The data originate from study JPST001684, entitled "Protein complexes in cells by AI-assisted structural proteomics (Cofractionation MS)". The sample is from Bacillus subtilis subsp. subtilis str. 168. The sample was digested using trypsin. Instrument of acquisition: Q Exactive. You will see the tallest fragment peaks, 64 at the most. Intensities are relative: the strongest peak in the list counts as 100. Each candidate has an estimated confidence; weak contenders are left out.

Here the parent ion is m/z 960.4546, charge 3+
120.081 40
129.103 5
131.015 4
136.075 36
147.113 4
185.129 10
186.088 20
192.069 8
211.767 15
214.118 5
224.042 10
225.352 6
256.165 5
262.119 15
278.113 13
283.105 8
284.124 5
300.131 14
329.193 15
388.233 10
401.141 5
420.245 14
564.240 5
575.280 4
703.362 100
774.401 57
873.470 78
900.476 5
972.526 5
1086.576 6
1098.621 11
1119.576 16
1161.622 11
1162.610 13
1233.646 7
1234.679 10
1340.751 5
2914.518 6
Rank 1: ANNYTGYTQGDYNLAFNVVAPGETTAK, probability 90%
Formula: C127H187N33O44
Monoisotopic mass: 2878.3410 Da
Precursor mass error: +0.3 ppm
Bond coverage: 11 of 26
Source protein: Flagellar hook-associated protein 2 (fliD, P39738)
Protein positions: 112-138
Protein's organism: Bacillus subtilis
Order not shown by the fragments: A1-N2, Y4-T5, G6-A15, P21-E23, T24-A26
Fragment matches:
120.081 40 imm F
129.103 5 y1-H2O
131.015 4 unassigned
136.075 36 imm Y
147.113 4 y1
185.129 10 internal-LA
186.088 20 b2
192.069 8 unassigned
211.767 15 unassigned
214.118 5 internal-NV
224.042 10 unassigned
225.352 6 unassigned
256.165 5 unassigned
262.119 15 internal-FN
278.113 13 internal-NY
283.105 8 b3-NH3
284.124 5 internal-PGE
300.131 14 b3
329.193 15 unassigned
388.233 10 unassigned
401.141 5 unassigned
420.245 14 y4
564.240 5 b5
575.280 4 unassigned
703.362 100 y7
774.401 57 y8
873.470 78 y9
900.476 5 unassigned
972.526 5 y10
1086.576 6 y11
1098.621 11 unassigned
1119.576 16 unassigned
1161.622 11 unassigned
1162.610 13 unassigned
1233.646 7 y12
1234.679 10 unassigned
1340.751 5 unassigned
2914.518 6 unassigned